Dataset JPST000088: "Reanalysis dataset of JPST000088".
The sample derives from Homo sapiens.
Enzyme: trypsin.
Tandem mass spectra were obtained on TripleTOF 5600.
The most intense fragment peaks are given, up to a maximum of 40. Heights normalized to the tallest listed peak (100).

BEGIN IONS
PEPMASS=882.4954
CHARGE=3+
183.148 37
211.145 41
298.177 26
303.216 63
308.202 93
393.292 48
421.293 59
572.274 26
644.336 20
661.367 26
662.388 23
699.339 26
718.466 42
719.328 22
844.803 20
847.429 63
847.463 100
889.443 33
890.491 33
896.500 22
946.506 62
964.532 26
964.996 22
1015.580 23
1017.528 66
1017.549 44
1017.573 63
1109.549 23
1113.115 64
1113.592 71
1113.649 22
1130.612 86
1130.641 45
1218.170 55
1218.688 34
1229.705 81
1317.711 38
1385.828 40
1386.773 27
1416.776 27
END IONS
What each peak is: a2 183.148, b2 211.145, internal PVT 298.177, y2 303.216, b3 308.202, a4 393.292, b4 421.293, y6-17 644.336, y6 661.367, b7 718.466, y8 847.429, y9 946.506, y10 1017.528, y23^2 1113.115, y11-17 1113.592, y11 1130.612, y25^2 1218.170, y12 1229.705, b14 1317.711, b15 1416.776
Candidate peptides:
- LPPLPVTPGMEGAGVVIAVGEGVSDRK	very likely, 90%
Chemical formula: C117H197N31O36S
Calculated monoisotopic mass: 2644.4258 Da
Intensity explained: 61%
Bonds covered: 12 of 26
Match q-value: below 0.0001
Source protein: Synaptic vesicle membrane protein VAT-1 homolog (VAT1, Q99536)
Location: 103-129
Residues whose order the peaks leave open: L1-P2, P5-T7, P8-G14, G20-E21, G22-D25, R26-K27